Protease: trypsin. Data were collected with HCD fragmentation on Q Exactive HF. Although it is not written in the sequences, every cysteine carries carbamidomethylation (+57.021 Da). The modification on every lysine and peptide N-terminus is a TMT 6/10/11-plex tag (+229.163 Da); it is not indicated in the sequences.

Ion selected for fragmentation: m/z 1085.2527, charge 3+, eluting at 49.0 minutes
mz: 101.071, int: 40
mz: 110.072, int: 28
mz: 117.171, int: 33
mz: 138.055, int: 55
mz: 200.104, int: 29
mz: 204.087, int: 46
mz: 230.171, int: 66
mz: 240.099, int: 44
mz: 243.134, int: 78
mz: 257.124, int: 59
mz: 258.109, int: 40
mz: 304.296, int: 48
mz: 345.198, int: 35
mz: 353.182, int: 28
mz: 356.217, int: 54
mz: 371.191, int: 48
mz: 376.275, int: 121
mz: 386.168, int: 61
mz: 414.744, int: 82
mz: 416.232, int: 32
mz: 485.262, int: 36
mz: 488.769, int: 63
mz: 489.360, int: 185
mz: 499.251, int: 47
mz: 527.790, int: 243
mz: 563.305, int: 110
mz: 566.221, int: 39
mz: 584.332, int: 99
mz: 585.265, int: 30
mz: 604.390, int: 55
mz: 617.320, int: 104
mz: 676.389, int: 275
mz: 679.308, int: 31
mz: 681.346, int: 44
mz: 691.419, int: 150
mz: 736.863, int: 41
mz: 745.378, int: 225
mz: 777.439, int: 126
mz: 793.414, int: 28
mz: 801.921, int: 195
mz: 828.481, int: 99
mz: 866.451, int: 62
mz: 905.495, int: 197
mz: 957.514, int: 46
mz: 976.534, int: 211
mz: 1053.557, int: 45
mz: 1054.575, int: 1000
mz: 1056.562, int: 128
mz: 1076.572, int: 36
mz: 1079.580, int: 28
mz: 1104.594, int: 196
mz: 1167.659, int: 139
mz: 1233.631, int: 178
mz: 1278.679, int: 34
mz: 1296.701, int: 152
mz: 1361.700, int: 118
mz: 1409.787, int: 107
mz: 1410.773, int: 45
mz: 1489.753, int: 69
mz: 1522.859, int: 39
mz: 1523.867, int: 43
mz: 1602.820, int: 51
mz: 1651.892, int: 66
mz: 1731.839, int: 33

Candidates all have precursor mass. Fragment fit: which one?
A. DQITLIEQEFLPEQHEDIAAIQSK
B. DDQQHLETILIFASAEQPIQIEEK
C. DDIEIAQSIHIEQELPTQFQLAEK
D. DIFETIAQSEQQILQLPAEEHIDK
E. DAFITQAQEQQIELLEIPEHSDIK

Select E (DAFITQAQEQQIELLEIPEHSDIK).

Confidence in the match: 99%
Identified fragments: 101.07 (imm. Q); 110.07 (imm. H); 200.10 (internal-QA); 230.17 (tag ion); 240.10 (internal-QE-H2O); 243.13 (internal-IE); 257.12 (internal-QQ); 258.11 (internal-QE); 345.20 (b1); 353.18 (internal-QIE-H2O); 356.22 (internal-IEL); 371.19 (internal-QIE); 376.28 (y1); 386.17 (internal-QEQ); 414.74 (y5++); 416.23 (b2); 485.26 (internal-ELLE); 489.36 (y2); 499.25 (internal-EQQI); 527.79 (y7++); 563.31 (b3); 566.22 (internal-PEHSD); 584.33 (y8++); 604.39 (y3); 676.39 (b4); 679.31 (internal-PEHSDI); 691.42 (y4); 777.44 (b5); 828.48 (y5); 905.50 (b6); 957.51 (y6); 976.53 (b7); 1054.58 (y7); 1079.58 (parent-NH3+++); 1104.59 (b8); 1167.66 (y8); 1233.63 (b9); 1278.68 (y9-H2O); 1296.70 (y9); 1361.70 (b10); 1409.79 (y10); 1410.77 (y22-H2O++); 1489.75 (b11); 1522.86 (y11); 1523.87 (y11 isotope); 1602.82 (b12)